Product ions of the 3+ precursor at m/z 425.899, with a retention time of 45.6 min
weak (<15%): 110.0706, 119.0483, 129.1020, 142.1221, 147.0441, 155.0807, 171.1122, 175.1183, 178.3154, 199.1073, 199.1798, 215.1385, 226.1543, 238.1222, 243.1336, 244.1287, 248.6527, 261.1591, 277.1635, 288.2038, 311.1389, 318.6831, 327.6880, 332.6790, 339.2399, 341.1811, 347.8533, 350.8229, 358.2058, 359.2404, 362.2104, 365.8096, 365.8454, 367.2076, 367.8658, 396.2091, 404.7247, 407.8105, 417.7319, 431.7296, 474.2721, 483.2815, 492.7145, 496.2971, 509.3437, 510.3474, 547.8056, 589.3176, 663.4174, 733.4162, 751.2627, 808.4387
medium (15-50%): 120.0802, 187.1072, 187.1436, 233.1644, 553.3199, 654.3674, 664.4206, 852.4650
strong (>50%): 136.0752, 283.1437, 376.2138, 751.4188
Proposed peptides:
* YFITPTGHALR | very strong
Modifications: none | Theoretical neutral mass: 1274.6772 Da | Cleavage: one end was not made by the enzyme
Explained peaks: 110.0706 is imm(H), 120.0802 is imm(F), 136.0752 is imm(Y), 171.1122 is internal TP-CO, 175.1183 is y1, 187.1436 is internal IT-CO, 199.1073 is internal TP, 215.1385 is internal IT, 233.1644 is internal FI-CO, 248.6527 is y4++, 261.1591 is internal FI, 277.1635 is y5++, 283.1437 is a2, 288.2038 is y2, 311.1389 is b2, 318.6831 is y6-H2O++, 327.6880 is y6++, 359.2404 is y3, 367.2076 is y7-H2O++, 376.2138 is y7++, 417.7319 is y8-H2O++, 474.2721 is y9-H2O++, 483.2815 is y9++, 496.2971 is y4, 547.8056 is y10-H2O++, 553.3199 is y5, 654.3674 is y6, 733.4162 is y7-H2O, 751.4188 is y7, 852.4650 is y8

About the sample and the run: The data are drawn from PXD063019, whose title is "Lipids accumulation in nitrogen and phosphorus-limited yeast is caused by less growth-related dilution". Species listed for the study: Yarrowia lipolytica and Rhodotorula toruloides. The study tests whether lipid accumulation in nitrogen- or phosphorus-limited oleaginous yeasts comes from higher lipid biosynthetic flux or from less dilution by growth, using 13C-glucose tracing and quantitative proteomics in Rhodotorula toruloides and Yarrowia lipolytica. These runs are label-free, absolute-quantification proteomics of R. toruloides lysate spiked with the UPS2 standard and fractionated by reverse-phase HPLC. For digestion, trypsin was used. Ions fragmented via HCD.